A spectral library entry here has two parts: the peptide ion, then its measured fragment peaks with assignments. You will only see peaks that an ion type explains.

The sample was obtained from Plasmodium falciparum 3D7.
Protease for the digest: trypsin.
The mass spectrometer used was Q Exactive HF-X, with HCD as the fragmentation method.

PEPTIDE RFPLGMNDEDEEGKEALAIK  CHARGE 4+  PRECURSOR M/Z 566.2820
[260.198,11] (y2);
[304.178,56] (b2);
[331.233,13] (y3);
[444.319,4] (y4);
[486.320,11] (a4);
[514.313,17] (b4);
[571.336,100] (b5);
[644.395,11] (y6);
[666.345,8] (y12++);
[674.376,13] (a6);
[684.357,8] (b6-H2O);
[702.374,23] (b6);
[829.510,12] (y8);
[1087.589,4] (y10)
Certainty: almost certain, 99%

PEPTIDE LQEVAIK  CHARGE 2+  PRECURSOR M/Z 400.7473
[72.082,9] (immonium V);
[84.082,14] (immonium K-NH3);
[86.097,100] (immonium L/I);
[129.103,23] (y1-H2O);
[130.087,11] (y1-NH3);
[147.113,21] (y1);
[225.124,6] (b2-NH3);
[242.151,8] (b2);
[258.110,3] (internal QE);
[260.198,9] (y2);
[300.157,8] (internal EVA);
[331.235,8] (y3);
[335.202,3] (y6-H2O++);
[371.194,2] (b3);
[430.305,5] (y4);
[559.347,13] (y5);
[670.381,9] (y6-NH3);
[687.410,7] (y6)
Certainty: almost certain, 99%